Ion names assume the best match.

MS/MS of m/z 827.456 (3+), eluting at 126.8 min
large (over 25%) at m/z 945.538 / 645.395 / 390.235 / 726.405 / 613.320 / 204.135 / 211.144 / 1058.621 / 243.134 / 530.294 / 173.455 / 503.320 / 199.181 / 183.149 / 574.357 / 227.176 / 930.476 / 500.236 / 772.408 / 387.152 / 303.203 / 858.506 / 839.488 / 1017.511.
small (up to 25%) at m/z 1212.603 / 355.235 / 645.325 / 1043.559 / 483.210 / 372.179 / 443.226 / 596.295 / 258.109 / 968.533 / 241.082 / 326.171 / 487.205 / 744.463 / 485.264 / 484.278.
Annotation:
int(PL-CO) 183.149
a2 199.181
y2 204.135
int(PL) 211.144
b2 227.176
int(EI) 243.134
int(QE) 258.109
y3 303.203
int(DPL) 326.171
b3 355.235
int(EEI) 372.179
int(QEE) 387.152
y4 390.235
b4 484.278
int(EEIL) 485.264
int(LEED) 487.205
int(LQEE) 500.236
y5 503.320
y6 574.357
b5-NH3 596.295
b5 613.320
y7 645.395
b6 726.405
y8 744.463
b7 839.488
y9 858.506
y10 945.538
b8 968.533
y11 1058.621
b10 1212.603
Call: LLQEEILEEDPLISNVAAISVGK (0.99)
Share of listed intensity explained: 80% | Bond coverage: 18 of 22 | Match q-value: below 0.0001 | Protein's organism: Fusobacterium nucleatum

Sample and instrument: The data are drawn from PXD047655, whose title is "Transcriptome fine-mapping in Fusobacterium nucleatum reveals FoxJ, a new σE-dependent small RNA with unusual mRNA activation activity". Derived from Fusobacterium nucleatum subsp. nucleatum ATCC 23726. Sample details: strain: ATCC 23726; material: cells; genome: NZ_CP028109.1. Proteins were proteolysed with trypsin. Spectra from Orbitrap Fusion, fragmentation method HCD.